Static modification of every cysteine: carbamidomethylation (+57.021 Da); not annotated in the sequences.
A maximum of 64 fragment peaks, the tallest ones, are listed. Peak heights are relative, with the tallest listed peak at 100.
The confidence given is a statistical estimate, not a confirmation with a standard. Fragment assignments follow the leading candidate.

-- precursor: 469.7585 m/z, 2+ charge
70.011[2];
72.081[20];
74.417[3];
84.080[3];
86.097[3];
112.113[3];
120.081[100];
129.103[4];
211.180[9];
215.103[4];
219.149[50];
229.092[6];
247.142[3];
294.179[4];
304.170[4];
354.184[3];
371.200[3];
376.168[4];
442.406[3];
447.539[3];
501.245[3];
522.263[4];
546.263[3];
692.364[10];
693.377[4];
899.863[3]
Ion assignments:
120.08,immonium F
219.15,a2
72.08,immonium V
692.36,y6
229.09,int(NN)
294.18,y2
522.26,y4
247.14,b2
84.08,immonium K-NH3
86.10,immonium L/I
Putative peptide: FVGLNNFK (firm)
Formula: C45H67N11O11; Share of listed intensity explained: 79%; Cleavages seen: 3 of 7; Source protein: Sugar ABC transporter, permease protein (rafF, A0A0H2URH8); Organism: Streptococcus pneumoniae; Observed mass: 937.502 Da

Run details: Source organism: Streptococcus pneumoniae TIGR4. Digestion protease: trypsin. MS/MS acquired on Q Exactive HF.